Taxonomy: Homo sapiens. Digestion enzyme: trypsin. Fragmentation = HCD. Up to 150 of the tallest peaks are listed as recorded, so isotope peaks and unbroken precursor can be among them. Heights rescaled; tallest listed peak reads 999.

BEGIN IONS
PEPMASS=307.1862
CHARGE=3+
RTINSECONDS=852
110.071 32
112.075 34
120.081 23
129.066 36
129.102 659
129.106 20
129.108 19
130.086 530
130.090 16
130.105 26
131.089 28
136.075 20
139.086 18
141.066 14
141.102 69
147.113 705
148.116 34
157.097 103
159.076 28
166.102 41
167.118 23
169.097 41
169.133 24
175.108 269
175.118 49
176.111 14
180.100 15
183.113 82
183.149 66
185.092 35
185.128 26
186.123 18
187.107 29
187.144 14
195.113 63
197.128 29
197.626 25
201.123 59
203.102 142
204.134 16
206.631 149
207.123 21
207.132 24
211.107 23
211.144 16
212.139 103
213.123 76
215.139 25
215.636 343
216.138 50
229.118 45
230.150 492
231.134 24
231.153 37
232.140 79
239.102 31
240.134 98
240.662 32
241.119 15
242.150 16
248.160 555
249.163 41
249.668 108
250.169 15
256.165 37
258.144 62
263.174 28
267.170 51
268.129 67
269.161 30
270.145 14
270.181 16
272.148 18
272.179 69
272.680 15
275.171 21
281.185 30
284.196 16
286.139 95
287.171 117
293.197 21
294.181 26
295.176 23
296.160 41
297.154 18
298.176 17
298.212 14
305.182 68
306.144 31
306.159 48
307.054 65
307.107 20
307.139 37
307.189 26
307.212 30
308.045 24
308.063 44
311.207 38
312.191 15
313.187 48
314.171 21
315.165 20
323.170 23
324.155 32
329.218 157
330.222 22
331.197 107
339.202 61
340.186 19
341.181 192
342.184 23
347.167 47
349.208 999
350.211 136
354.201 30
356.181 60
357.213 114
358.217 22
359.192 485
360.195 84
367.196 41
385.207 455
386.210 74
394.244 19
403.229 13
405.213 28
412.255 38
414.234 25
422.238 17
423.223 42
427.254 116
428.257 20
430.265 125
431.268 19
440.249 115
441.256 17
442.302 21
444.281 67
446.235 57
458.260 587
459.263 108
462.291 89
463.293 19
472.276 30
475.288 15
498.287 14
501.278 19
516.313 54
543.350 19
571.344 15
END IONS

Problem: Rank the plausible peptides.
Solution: TKEVITTK
ID confidence: 0.99
Other contenders: nothing close

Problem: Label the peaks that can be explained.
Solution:
- y1-H2O, 129.10
- y1-NH3, 130.09
- y1-NH3 iso1, 131.09
- y1, 147.11
- y1 iso1, 148.12
- y3-H2O 2+, 166.10
- y3 2+, 175.11
- b3 2+, 180.10
- internal TT-H2O, 185.09
- internal IT-CO, 187.14
- internal IT-H2O, 197.13
- internal EV-CO, 201.12
- internal TT, 203.10
- internal EV-H2O, 211.11
- b2-H2O, 212.14
- b2-NH3, 213.12
- internal IT, 215.14
- internal EV, 229.12
- b2, 230.15
- y2-NH3, 231.13
- b2 iso1, 231.15
- internal KE-H2O, 240.13
- y2, 248.16
- y2 iso1, 249.16
- y2 iso2, 250.17
- internal KE, 258.14
- y5-H2O 2+, 272.18
- y5-H2O 2+ iso1, 272.68
- y5 2+, 281.19
- parent 3+, 307.19
- a3, 331.20
- internal KEV-H2O, 339.20
- b3-H2O, 341.18
- b3-H2O iso1, 342.18
- y3, 349.21
- y3 iso1, 350.21
- internal KEV, 357.21
- internal KEV iso1, 358.22
- b3, 359.19
- b3 iso1, 360.20
- a4, 430.27
- a4 iso1, 431.27
- b4-H2O, 440.25
- b4-H2O iso1, 441.26
- y4-H2O, 444.28
- b4, 458.26
- b4 iso1, 459.26
- y4, 462.29
- y4 iso1, 463.29
- y5-H2O, 543.35
- b5, 571.34